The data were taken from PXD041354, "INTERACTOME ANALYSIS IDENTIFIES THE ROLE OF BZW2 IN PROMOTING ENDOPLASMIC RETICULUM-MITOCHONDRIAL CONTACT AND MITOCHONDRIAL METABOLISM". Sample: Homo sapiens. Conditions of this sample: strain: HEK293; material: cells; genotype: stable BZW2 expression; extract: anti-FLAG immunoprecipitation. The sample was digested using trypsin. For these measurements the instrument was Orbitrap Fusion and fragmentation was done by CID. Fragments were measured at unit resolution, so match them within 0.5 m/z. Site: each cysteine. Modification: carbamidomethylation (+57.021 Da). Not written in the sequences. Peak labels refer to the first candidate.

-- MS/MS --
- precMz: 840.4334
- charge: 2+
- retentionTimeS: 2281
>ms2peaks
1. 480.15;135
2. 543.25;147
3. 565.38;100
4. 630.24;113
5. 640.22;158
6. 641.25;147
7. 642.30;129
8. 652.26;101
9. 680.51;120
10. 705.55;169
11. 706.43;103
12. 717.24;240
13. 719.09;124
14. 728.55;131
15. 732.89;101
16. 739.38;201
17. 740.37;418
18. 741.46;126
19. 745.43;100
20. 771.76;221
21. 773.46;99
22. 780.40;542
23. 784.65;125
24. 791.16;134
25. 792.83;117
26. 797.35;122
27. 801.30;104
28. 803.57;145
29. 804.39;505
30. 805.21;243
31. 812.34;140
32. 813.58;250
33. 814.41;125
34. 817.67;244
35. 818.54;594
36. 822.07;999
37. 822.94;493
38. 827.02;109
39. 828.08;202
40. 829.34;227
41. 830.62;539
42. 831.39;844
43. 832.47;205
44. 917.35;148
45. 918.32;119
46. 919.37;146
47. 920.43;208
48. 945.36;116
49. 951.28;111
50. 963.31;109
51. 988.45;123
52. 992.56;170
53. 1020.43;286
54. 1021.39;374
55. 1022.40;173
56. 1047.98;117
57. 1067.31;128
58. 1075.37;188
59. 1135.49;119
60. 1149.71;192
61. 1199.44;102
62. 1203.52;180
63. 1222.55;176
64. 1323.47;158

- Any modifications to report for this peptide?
  Reportable modification: yes; a heavy SILAC label on K16.

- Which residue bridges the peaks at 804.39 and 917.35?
  The separation is 112.96, consistent with leucine or isoleucine (L/I) at residue mass 113.08.

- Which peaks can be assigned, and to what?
  543.25	y5
630.24	y6 +S
717.24	y7 +S
804.39	y8 +S
917.35	y9 +L
988.45	y10 +A
1075.37	y11 +S
1203.52	y12 +Q
740.37	y14^2 +YL
963.31	b9
745.43	b7-H2O
945.36	b9-H2O
831.39	precursor-H2O^2
805.21	y8 M+1

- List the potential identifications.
  TVYLQSALSSSTSAEK(+8)
Confidence: almost certain

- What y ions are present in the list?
  y5, y6, y7, y8, y9, y10, y11, y12 and y14.

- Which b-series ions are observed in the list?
  b9.

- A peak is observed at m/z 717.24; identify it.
  mz=717.24; ion=y7; description=the last 7 residues (SSTSAEK), charge 1+

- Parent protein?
  Etoposide-induced protein 2.4 homolog (EI24, O14681), residues 308 to 323.